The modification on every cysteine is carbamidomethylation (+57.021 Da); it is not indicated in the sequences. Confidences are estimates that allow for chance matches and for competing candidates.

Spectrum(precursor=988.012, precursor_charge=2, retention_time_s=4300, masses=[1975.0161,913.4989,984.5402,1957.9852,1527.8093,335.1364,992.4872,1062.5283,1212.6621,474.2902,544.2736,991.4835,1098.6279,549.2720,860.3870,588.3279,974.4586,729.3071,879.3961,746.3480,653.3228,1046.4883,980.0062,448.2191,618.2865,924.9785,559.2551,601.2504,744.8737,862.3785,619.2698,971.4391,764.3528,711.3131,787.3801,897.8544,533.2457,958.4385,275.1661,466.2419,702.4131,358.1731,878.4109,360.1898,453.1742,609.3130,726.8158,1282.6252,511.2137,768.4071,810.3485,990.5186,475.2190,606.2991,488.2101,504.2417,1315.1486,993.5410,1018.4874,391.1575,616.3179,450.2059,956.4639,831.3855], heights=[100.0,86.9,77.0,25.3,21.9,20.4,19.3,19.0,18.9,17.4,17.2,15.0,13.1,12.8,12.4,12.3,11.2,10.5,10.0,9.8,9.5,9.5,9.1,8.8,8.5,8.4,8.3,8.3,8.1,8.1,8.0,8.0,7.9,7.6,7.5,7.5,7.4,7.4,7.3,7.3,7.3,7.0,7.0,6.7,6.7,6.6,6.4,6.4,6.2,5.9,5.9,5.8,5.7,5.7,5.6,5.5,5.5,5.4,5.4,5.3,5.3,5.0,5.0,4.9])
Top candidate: GNYITSQNIAPDLNLDVK
Est. probability: 0.99
PTMs: none
Molecular formula: C86H139N23O30
Cleavages seen: 9 of 17
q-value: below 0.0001
Protein's organism: Flavobacterium johnsoniae
Neutral mass: 1974.009 Da
Fragment ions:
335.1364: b3
448.2191: b4
474.2902: y4
549.2720: b5
588.3279: y5
618.2865: b6-H2O
619.2698: b6-NH3
746.3480: b7-H2O
764.3528: b7
860.3870: b8-H2O
878.4109: b8
913.4989: y8
974.4586: b9-NH3
984.5402: y9
991.4835: b9
1062.5283: b10
1527.8093: y14
1975.0161: parent

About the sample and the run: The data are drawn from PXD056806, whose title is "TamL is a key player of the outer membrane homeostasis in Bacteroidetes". Species of origin: Flavobacterium johnsoniae. Sample conditions: medium: CYE medium. The digesting enzyme was trypsin. MS used: timsTOF Pro.